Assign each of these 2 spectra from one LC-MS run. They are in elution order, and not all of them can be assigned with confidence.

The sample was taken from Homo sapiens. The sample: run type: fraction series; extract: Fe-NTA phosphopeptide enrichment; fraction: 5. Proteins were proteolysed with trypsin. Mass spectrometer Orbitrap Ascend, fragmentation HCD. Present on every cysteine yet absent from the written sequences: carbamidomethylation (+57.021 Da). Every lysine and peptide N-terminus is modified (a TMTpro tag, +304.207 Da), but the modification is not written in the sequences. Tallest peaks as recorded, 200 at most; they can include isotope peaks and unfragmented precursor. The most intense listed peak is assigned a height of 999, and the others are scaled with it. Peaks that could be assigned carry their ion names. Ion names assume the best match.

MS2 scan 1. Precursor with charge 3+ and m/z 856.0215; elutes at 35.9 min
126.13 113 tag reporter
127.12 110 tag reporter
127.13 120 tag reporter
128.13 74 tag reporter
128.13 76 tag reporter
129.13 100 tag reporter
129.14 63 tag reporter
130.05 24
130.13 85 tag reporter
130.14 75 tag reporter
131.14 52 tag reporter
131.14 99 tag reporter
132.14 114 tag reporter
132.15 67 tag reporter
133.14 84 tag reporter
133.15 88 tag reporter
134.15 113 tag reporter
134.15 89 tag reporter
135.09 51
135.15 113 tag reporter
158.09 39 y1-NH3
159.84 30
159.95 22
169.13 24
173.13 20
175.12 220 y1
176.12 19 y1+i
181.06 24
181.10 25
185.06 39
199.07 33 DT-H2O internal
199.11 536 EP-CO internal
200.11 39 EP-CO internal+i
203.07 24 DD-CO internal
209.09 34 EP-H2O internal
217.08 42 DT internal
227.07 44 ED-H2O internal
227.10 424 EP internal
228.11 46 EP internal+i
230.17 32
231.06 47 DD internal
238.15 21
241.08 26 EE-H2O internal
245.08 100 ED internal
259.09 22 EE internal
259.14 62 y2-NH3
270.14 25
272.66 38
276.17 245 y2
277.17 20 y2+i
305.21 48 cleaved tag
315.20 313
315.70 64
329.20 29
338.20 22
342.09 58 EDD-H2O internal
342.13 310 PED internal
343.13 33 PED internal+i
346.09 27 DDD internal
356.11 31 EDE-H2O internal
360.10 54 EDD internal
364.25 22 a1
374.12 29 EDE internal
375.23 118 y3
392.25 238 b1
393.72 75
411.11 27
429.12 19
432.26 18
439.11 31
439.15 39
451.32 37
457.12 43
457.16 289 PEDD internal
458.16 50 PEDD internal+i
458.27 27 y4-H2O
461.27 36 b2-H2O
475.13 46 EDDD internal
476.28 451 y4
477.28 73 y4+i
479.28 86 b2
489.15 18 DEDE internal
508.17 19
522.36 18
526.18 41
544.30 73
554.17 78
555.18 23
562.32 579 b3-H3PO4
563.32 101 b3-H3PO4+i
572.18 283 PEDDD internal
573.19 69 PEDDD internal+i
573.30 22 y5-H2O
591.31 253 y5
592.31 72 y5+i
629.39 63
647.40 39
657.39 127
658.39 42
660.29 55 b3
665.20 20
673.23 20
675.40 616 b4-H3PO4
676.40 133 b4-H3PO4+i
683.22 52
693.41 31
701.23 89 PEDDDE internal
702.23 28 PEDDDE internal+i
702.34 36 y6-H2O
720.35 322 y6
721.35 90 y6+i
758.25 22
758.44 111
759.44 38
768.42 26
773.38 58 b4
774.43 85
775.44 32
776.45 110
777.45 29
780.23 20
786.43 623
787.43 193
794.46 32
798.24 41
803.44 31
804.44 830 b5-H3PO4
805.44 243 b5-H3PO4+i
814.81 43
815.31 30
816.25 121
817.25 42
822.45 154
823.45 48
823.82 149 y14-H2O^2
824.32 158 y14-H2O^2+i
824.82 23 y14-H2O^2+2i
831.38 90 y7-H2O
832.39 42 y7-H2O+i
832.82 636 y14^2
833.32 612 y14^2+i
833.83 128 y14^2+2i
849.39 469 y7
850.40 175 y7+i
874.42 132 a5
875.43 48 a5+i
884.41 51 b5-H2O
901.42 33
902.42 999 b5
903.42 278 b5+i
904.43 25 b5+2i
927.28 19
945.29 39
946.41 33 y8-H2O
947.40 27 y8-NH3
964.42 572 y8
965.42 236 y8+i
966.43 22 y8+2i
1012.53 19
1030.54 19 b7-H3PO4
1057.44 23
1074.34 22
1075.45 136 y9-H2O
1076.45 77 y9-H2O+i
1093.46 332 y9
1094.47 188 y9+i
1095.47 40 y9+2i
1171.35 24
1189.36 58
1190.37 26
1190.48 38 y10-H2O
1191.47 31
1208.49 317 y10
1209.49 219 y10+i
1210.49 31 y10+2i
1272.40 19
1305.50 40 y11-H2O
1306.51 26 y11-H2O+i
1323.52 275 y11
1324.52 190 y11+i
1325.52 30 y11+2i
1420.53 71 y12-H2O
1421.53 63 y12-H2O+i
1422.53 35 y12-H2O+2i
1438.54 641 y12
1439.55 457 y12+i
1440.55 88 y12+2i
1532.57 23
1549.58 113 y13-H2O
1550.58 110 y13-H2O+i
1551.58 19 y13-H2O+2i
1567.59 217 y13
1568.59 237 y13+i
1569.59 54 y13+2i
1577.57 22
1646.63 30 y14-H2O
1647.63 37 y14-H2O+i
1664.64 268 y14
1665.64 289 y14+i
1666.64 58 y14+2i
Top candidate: SST(ph)LEPEDDDEDEEDTVTR
Probability: 0.95
Elemental formula: C93[13C]7H158N23[15N]2O51P
Precursor error: -1.0 ppm
Source protein: Protein eva-1 homolog B (EVA1B, Q9NVM1)
Location: 70-88
Stretches of unproven order: none

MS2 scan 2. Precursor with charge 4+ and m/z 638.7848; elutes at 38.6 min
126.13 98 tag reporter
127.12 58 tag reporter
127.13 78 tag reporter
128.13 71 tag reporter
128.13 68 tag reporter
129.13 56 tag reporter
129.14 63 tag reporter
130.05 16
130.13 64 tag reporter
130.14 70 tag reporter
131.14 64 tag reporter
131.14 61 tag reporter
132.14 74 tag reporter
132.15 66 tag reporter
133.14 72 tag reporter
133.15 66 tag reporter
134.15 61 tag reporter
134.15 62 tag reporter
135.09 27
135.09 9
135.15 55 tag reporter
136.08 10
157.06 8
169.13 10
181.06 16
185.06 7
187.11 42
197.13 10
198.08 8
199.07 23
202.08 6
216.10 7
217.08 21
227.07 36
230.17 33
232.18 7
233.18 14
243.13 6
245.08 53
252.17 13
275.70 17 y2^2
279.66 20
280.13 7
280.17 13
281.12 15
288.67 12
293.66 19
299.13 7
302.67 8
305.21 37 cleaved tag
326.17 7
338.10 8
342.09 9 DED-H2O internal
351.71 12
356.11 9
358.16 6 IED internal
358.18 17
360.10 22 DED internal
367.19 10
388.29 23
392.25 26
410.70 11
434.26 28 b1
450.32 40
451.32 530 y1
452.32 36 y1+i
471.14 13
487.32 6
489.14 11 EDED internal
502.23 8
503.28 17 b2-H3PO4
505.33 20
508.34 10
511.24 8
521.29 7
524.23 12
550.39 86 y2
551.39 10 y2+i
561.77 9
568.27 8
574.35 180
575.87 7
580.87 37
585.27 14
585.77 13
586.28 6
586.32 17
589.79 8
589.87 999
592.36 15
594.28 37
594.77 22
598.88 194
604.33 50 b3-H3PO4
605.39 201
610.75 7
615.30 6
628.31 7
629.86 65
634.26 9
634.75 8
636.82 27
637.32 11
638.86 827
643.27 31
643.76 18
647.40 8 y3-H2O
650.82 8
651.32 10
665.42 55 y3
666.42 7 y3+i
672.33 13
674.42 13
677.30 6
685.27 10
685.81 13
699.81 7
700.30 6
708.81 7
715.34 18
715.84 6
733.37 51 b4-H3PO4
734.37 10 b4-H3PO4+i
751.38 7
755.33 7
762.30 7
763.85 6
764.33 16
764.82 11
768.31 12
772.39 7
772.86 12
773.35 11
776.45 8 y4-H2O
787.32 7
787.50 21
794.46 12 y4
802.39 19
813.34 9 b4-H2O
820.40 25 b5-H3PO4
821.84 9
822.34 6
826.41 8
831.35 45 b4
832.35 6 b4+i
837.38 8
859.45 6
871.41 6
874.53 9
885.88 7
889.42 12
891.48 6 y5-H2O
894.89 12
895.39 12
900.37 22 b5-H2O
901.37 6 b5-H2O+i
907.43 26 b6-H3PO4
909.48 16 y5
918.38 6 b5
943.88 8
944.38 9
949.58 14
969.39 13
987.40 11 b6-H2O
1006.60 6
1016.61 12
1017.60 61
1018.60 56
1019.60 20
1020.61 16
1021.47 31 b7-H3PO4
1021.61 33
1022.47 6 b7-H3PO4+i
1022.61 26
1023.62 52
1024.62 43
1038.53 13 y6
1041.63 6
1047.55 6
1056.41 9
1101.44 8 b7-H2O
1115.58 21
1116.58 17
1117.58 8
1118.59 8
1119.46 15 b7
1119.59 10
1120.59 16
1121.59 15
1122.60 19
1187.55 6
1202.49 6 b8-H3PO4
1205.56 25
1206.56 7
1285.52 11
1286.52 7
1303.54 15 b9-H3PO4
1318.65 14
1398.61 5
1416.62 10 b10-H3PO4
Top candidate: ES(ph)TESSNT(ph)TIEDEDVK
Probability: 0.45
Other candidates: ES(ph)TESSNTT(ph)IEDEDVK (0.30); EST(ph)ESSNT(ph)TIEDEDVK (0.10); EST(ph)ESSNTT(ph)IEDEDVK (0.10)
The peaks do not settle the modification site.
Source protein: Calcium/calmodulin-dependent protein kinase type II subunit delta (CAMK2D, Q13557)
Location: 329-344